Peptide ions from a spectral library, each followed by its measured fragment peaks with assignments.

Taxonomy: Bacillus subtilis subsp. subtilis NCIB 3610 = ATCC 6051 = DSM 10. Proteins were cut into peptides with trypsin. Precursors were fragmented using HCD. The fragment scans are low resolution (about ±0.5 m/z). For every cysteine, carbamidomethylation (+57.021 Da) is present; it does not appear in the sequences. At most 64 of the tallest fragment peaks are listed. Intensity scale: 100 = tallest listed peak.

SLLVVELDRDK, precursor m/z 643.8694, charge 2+
201.08 61 b2
213.18 16
215.13 16
227.17 24
228.11 8
229.25 7
235.08 10
243.23 14
259.10 7
269.20 12
297.10 13
312.04 9
314.18 82 b3
315.17 17
330.12 8
341.10 8
356.15 11
367.25 7
368.26 7
383.13 8
384.09 9
385.17 23 a4
401.10 13 y3-NH3
413.26 23 b4
414.25 7 b4 M+1
418.14 24 y3
426.12 9
437.82 11 y7++
441.10 7
444.16 8
459.04 7
487.49 18 y8++
495.12 7
499.19 9
513.19 8 b9++
515.20 7 y4-H2O
533.29 13 y4
543.92 26 y9++
563.28 7
573.42 13
614.79 10
623.89 11
626.13 21
627.21 24
646.16 22 y5
647.23 12
708.99 21
746.24 10
752.59 39
775.25 50 y6
776.44 17 y6 M+1
785.50 7
788.08 56
843.38 10
852.64 92
874.34 100 y7
875.40 29 y7 M+1
908.64 7
909.31 13
956.43 7 y8-NH3
973.54 52 y8
974.60 18 y8 M+1
1086.52 28 y9
1087.51 8 y9 M+1
Est. probability: 99%